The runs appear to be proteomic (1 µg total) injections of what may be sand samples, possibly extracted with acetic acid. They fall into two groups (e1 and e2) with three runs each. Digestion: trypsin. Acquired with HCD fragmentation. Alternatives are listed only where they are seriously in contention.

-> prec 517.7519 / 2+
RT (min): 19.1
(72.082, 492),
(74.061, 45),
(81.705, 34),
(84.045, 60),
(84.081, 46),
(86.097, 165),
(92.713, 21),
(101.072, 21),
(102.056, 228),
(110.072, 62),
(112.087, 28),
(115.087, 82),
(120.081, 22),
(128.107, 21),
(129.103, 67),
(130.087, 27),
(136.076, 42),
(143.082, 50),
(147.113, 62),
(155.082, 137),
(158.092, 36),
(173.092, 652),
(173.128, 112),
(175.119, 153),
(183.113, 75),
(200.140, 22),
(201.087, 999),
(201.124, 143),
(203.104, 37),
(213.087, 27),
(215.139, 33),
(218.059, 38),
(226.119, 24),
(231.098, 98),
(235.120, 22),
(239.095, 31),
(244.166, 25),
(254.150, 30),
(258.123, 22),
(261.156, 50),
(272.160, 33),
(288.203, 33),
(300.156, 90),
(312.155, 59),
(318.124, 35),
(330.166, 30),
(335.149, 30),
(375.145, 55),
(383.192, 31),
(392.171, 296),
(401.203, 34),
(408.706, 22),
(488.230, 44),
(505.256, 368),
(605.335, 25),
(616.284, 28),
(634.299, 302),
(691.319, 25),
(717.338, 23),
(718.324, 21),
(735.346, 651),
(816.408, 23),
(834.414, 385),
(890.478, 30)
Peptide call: AEVTELGC[Carbamidomethyl]R (99%)
Modified residues: carbamidomethylation on C8
Bond coverage: 7 of 8
Order not shown by the fragments: A1-E2
Peak assignments: y1 = 175.119 | y2 = 335.149 | y3 = 392.171 | y4 = 505.256 | y5 = 634.299 | y6 = 735.346 | y7 = 834.414 | b2 = 201.087 | b3 = 300.156 | b4 = 401.203 | y1-NH3 = 158.092 | y2-NH3 = 318.124 | y3-NH3 = 375.145 | y4-NH3 = 488.230 | y5-H2O = 616.284 | y6-H2O = 717.338 | y6-NH3 = 718.324 | y7-H2O = 816.408 | y7-H2O(2+) = 408.706 | b4-H2O = 383.192 | a2 = 173.092 | a3 = 272.160 | internal-VT-CO = 173.128 | internal-VT-H2O = 183.113 | internal-VT = 201.124 | internal-TE-CO = 203.104 | internal-TE-H2O = 213.087 | internal-GC[Carbamidomethyl] = 218.059 | internal-TE = 231.098 | internal-EVT-H2O = 312.155 | internal-EVT = 330.166 | V immonium = 72.082 | T immonium = 74.061 | E-H2O immonium = 84.045 | L/I immonium = 86.097 | E immonium = 102.056 | R-NH3 immonium = 112.087